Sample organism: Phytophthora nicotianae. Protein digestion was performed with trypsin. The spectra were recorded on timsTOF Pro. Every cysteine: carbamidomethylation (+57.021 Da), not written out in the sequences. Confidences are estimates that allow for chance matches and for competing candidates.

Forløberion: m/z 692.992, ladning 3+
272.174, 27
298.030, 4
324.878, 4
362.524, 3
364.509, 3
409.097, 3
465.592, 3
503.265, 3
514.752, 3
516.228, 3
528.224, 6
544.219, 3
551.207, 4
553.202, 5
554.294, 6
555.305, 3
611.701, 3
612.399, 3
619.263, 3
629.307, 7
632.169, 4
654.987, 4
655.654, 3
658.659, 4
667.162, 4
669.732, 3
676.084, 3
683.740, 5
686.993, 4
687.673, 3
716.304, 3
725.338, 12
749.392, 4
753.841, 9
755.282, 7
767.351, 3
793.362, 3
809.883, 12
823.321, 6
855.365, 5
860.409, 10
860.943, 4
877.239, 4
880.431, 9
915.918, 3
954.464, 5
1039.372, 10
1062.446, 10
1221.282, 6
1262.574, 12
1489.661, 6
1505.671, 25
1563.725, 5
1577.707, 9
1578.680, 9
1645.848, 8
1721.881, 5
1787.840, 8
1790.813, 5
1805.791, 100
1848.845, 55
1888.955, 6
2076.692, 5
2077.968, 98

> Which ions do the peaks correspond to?
272.174 -> y2, 629.307 -> b6, 686.993 -> prec-18(3+), 767.351 -> y6, 809.883 -> y13(2+), 860.409 -> y14(2+), 915.918 -> y15-18(2+), 1262.574 -> y10, 1505.671 -> y12, 1805.791 -> b15, 1848.845 -> y15

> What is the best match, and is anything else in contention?
DIETIGWHVMQDHQDPR, probability 0.99

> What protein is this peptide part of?
ABM domain-containing protein (AM587_10004532, A0A0W8DBN9), residues 35 to 51; the same sequence is also encoded elsewhere (other genes: 1).

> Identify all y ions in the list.
y2, y6, y10, y12, y13, y14 and y15.